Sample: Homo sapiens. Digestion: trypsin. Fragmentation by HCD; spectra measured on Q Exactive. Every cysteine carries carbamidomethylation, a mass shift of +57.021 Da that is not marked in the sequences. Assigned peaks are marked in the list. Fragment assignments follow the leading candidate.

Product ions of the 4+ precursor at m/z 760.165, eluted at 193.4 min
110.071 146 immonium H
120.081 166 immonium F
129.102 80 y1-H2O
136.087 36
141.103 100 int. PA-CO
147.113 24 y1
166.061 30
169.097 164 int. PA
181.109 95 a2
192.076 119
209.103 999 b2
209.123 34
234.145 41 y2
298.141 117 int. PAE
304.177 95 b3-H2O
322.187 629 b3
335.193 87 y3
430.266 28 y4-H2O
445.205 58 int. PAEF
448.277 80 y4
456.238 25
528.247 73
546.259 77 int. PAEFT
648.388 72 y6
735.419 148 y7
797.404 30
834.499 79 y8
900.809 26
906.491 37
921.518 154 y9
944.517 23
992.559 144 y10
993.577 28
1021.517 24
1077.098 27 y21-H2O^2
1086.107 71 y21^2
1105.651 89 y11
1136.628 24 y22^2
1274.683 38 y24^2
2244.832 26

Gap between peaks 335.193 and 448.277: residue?
The match is leucine or isoleucine (L/I): gap 113.084, residue mass 113.084.

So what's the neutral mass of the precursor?
The value is 3036.631 Da, the product of (m/z − 1.00728) and 4.

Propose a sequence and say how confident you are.
AHLPAEFTPAVHASLDKFLASVSTVLTSK, high, 99%

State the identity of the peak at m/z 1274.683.
m/z 1274.683 is labelled y24^2, which refers to the last 24 residues (EFTPAVHASLDKFLASVSTVLTSK), charge 2+.

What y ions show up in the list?
y1, y2, y3, y4, y6, y7, y8, y9, y10, y11, y21, y22 and y24.

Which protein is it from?
Hemoglobin subunit alpha (HBA1, P69905), residues 112 to 140.

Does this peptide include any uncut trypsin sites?
1 in total, after K17.